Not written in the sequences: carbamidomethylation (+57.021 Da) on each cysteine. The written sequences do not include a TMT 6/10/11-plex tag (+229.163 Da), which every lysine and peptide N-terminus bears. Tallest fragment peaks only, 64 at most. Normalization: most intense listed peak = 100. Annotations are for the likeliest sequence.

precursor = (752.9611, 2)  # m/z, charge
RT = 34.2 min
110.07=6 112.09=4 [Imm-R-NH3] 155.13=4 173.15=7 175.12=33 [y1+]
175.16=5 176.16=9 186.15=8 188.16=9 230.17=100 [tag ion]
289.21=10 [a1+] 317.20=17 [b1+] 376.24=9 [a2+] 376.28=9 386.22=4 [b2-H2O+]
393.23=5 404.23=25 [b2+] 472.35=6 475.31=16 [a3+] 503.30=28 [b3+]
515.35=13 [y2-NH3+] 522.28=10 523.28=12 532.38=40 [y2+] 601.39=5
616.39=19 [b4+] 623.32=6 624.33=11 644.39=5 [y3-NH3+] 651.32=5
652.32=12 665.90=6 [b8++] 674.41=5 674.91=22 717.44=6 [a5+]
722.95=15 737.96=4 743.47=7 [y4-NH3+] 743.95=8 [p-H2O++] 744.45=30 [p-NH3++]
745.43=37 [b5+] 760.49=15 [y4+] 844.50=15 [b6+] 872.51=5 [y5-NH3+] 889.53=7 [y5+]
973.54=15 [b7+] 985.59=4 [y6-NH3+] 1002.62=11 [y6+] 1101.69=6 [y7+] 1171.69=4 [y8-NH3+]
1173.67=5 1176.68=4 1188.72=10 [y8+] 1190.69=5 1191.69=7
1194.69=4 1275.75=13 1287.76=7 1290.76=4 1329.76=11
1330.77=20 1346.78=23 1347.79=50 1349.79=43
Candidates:
1) SSVLEVEKR | 0.99
PTMs: only the fixed ones | Theoretical neutral mass: 1503.9026 Da | Precursor mass error: +3.3 ppm | Bond coverage: 8 of 8 | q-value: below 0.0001 | Protein: Protein phosphatase 1 regulatory subunit 12B (Ppp1r12b, Q8BG95) | Residues: 923-931

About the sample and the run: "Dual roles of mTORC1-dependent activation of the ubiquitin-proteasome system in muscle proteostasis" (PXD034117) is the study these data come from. Sample: Mus musculus. Recorded for this sample: material: skeletal muscle. Cleaved with trypsin. Analysis was carried out on Q Exactive HF.